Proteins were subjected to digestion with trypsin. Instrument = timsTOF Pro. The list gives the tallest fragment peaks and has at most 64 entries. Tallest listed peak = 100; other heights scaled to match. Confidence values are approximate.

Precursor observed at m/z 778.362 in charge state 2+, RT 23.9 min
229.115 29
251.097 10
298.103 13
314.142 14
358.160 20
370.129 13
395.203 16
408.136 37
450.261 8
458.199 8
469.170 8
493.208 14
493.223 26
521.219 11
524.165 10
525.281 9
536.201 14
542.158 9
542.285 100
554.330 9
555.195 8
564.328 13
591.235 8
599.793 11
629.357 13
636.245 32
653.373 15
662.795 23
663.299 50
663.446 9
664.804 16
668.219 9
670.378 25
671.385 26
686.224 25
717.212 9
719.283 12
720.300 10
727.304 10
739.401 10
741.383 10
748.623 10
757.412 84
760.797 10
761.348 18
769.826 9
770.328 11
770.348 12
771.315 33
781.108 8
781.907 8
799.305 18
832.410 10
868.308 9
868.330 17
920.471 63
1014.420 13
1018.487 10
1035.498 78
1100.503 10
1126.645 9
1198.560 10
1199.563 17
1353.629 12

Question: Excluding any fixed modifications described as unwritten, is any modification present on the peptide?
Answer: Negative.

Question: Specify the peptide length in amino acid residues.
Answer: Number of residues: 13.

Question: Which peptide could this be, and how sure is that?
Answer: IDEYDYSKPIQGQ, probability 99%

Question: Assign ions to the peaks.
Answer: 229.115 (b2), 314.142 (y3-H2O), 358.160 (b3), 408.136 (DEY internal), 493.223 (a4), 521.219 (b4), 542.285 (y5), 636.245 (b5), 670.378 (y6), 739.401 (y7-H2O), 757.412 (y7), 771.315 (a6), 799.305 (b6), 868.330 (b7-H2O), 920.471 (y8), 1014.420 (b8), 1035.498 (y9), 1198.560 (y10)

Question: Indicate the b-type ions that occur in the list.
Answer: b2, b3, b4, b5, b6 and b8.

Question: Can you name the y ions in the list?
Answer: y5, y6, y7, y8, y9 and y10.

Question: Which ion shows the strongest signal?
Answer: Peak m/z 542.285 -> y5: the last 5 residues (PIQGQ), charge 1+.